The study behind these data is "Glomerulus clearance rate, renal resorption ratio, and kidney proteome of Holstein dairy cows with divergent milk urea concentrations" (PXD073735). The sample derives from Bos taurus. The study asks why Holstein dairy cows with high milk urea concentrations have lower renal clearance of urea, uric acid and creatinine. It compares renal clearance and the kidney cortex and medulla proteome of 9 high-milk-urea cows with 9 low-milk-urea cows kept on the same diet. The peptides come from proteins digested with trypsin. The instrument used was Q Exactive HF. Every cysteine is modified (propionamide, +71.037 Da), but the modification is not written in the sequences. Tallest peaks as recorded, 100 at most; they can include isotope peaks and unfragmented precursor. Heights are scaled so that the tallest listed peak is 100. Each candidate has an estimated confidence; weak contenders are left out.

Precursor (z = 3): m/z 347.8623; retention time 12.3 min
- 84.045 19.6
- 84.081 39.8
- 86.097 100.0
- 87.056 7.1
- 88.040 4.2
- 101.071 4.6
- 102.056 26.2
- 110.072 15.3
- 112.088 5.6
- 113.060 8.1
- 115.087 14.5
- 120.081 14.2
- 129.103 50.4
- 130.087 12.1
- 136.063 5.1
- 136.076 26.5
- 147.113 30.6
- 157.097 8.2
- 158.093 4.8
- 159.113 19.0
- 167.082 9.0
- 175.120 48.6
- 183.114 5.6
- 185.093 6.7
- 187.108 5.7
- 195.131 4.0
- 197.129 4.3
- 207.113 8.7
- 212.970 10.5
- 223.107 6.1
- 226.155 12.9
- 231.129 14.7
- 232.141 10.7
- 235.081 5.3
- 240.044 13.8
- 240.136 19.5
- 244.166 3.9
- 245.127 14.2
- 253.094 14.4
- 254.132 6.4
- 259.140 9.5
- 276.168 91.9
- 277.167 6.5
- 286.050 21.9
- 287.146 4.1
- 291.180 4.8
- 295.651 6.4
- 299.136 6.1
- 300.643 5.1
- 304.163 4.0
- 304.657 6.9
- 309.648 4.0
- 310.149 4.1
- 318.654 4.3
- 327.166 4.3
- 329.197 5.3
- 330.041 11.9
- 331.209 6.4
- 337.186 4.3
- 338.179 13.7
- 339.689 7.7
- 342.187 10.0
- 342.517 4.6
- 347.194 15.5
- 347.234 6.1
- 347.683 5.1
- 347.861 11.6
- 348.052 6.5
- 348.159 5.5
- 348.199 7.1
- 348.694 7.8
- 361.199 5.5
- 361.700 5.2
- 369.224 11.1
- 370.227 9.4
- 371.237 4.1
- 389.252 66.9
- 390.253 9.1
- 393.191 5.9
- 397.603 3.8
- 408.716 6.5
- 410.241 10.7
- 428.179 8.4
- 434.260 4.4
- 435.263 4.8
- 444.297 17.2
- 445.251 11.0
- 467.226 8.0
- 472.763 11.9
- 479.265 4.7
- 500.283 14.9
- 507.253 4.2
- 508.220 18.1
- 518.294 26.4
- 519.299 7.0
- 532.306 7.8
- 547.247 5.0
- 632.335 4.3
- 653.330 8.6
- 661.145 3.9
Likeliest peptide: PKPSNEITR
Confidence: 99%
Formula: C44H76N14O15
Calculated mass: 1040.5615 Da
Precursor mass error: +3.5 ppm
Intensity explained: 48%
Cleavages seen: 7 of 8
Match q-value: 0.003
Organism: Bos taurus
Measured neutral mass: 1040.565 Da
What each peak is: 84.045 [imm. E-H2O], 84.081 [imm. K-NH3], 86.097 [imm. L/I], 87.056 [imm. N], 102.056 [imm. E], 112.088 [imm. R-NH3], 158.093 [y1-NH3], 175.120 [y1], 195.131 [y3²⁺], 226.155 [b2], 254.132 [b5-NH3²⁺], 259.140 [y2-NH3], 276.168 [y2], 299.136 [internal PSN], 318.654 [b6-NH3²⁺], 327.166 [b6²⁺], 342.187 [precursor-NH3³⁺], 347.861 [precursor³⁺], 348.199 [precursor³⁺ isotope], 371.237 [y3-H2O], 389.252 [y3], 390.253 [y3 isotope], 408.716 [y7²⁺], 410.241 [b4], 428.179 [internal PSNE], 472.763 [y8²⁺], 500.283 [y4-H2O], 507.253 [b5-NH3], 518.294 [y4], 519.299 [y4 isotope], 632.335 [y5], 653.330 [b6]